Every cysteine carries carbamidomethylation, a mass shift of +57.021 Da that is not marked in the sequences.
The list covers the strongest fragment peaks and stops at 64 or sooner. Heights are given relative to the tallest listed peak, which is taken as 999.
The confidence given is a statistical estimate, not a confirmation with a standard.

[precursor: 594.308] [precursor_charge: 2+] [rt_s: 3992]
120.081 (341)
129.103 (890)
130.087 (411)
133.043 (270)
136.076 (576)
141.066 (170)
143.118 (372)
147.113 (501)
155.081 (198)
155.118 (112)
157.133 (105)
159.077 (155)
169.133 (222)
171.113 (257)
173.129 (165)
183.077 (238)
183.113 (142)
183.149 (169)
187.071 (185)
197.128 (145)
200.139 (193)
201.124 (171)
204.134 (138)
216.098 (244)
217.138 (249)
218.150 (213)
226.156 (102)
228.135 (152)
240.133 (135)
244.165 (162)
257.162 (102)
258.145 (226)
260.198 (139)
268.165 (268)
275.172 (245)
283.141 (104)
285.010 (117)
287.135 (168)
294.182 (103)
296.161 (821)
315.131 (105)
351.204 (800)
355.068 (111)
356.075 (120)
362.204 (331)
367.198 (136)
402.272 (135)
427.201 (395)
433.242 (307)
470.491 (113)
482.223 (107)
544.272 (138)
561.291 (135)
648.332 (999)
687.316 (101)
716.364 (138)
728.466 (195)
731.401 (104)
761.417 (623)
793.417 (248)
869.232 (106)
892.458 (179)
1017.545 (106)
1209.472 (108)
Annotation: 147.113 y1, 275.172 y2, 362.204 y3, 433.242 y4, 648.332 y6, 761.417 y7, 892.458 y8, 183.077 b2, 296.161 b3, 427.201 b4, 129.103 y1-18, 130.087 y1-17, 257.162 y2-18, 258.145 y2-17, 544.272 y5-17, 155.081 a2, 268.165 a3, 287.135 int SQA
Peptide call: [-17.0265]-QALMLSQASQK (0.99)
PTMs: cyclisation to pyroglutamate on the N-terminus; Molecular formula: C50H86N14O17S; Monoisotopic mass: 1186.6016 Da; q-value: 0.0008; Stretches of unproven order: Q1-A2, S6-Q7

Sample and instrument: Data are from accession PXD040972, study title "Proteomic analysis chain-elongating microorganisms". Recorded for this sample: organism: Clostridium kluyveri-dominated enrichment culture; material: cell pellet; medium: mineral medium. Protein digestion was performed with trypsin. Spectra from Q Exactive, fragmentation method HCD.